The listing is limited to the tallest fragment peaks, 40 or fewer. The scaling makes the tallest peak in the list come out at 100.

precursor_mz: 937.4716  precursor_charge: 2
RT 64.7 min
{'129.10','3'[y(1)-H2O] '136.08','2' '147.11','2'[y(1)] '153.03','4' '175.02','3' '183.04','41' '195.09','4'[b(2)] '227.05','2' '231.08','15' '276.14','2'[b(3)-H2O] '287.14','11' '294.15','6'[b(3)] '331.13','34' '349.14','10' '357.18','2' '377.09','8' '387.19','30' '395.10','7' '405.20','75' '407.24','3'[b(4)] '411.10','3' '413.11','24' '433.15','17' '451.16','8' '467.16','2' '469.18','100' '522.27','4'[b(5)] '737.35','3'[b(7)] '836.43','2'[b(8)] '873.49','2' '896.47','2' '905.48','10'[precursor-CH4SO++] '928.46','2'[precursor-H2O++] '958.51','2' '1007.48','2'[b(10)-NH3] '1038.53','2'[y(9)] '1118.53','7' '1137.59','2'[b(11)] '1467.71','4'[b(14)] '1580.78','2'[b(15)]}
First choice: HGVLN(deam)NTVTSLSQDIM(ox)K
Confidence in the match: about even
Could also be: HGVLNN(deam)TVTSLSQDIM(ox)K - less likely
These differ only in where the modification sits.
Source protein: IKBKB interacting protein (Ikbip, A0A8C2QIP6)
Location: 137-153
Organism: Cricetulus griseus
Precursor neutral mass: 1872.929 Da

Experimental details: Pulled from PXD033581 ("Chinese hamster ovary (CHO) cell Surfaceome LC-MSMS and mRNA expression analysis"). This one is from Cricetulus griseus. Sample details: strain: CHO cells; material: cells; extract: cell surface capture N-glycopeptides (biotin hydrazide, streptavidin, PNGaseF release). Proteins were digested with trypsin. Instrument used: Q Exactive HF-X.